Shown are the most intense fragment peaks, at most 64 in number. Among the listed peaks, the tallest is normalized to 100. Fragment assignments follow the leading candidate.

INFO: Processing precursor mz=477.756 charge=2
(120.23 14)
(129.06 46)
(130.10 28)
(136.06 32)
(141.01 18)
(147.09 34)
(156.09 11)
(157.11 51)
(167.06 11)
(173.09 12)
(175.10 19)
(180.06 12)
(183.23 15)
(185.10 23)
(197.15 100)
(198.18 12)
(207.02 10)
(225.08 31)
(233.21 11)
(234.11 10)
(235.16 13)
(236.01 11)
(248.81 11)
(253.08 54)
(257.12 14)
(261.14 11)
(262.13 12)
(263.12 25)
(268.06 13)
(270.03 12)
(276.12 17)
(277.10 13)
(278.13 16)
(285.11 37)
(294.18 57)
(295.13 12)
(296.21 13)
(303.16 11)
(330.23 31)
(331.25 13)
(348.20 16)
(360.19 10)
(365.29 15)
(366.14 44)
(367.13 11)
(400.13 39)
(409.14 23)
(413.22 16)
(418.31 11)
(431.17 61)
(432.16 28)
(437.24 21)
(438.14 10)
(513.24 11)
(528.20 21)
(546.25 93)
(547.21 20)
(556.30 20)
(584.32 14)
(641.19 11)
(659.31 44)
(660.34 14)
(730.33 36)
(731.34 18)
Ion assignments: 147.09 (y1+ +K), 294.18 (y2+ +F), 431.17 (y3+ +H), 546.25 (y4+ +D), 659.31 (y5+ +L), 330.23 (y5++), 730.33 (y6+ +A), 366.14 (y6++), 225.08 (b2+ +(-nh3)-QL), 296.21 (b3+ +A), 409.14 (b4+ +L), 129.06 (y1-H2O+), 276.12 (y2-H2O+), 528.20 (y4-H2O+), 207.02 (b2-H2O+), 278.13 (b3-H2O+), 197.15 (a2+), 268.06 (a3+), 547.21 (y4+ isotope), 660.34 (y5+ isotope), 731.34 (y6+ isotope)
Top candidate: (-nh3)-QLALDHFK, 99%
Bond coverage: 6 of 7; From protein: Atlastin-3 (Atl3, Q0ZHH6); Protein positions: 392-399; Order not fixed by the main ion series: Q1-L2

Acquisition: The analysed material came from Rattus norvegicus. Acquisition was done on Orbitrap Fusion Lumos. Expect fragment mass errors of up to 0.5 m/z.